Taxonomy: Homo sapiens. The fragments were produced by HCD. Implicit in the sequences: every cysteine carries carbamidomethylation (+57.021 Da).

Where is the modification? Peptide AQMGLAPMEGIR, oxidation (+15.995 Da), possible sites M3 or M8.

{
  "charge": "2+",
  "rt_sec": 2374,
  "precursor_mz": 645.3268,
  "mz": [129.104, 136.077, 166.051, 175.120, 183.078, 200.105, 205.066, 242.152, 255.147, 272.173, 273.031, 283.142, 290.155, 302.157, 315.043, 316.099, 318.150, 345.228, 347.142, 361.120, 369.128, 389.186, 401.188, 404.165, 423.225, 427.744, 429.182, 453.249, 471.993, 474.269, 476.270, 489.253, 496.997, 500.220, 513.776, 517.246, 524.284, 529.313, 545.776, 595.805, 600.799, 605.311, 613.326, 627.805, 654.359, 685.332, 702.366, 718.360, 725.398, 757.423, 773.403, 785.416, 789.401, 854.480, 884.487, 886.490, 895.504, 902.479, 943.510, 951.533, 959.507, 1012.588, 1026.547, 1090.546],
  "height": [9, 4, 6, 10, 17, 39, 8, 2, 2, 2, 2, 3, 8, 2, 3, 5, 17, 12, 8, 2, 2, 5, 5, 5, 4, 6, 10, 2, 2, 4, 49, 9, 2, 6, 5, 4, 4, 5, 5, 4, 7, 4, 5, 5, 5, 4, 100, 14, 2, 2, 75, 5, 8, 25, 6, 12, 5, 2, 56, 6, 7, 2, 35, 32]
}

The modified residue is M3: AQM[Oxidation]GLAPMEGIR. Supporting ion data: y6 at 702.366, y7 at 773.403 and y9 at 943.510. Fit: M3, not M8.

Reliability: confident
Explained peaks: [(175.120, "y1"), (183.078, "b2-NH3"), (200.105, "b2"), (205.066, "M[Oxidation]G internal"), (242.152, "GLA internal"), (283.142, "b3-CH4SO"), (318.150, "M[Oxidation]GL internal"), (345.228, "y3"), (347.142, "b3"), (389.186, "M[Oxidation]GLA internal"), (404.165, "b4"), (429.182, "APME internal"), (453.249, "b5-CH4SO"), (474.269, "y4"), (489.253, "a5"), (500.220, "b5-NH3"), (513.776, "y10-CH4SO^2"), (517.246, "b5"), (524.284, "b6-CH4SO"), (545.776, "y10^2"), (600.799, "y11-H2O^2"), (605.311, "y5"), (613.326, "prec-CH4SO^2"), (685.332, "b7"), (702.366, "y6"), (773.403, "y7"), (886.490, "y8"), (943.510, "y9"), (1026.547, "y10-CH4SO"), (1090.546, "y10")]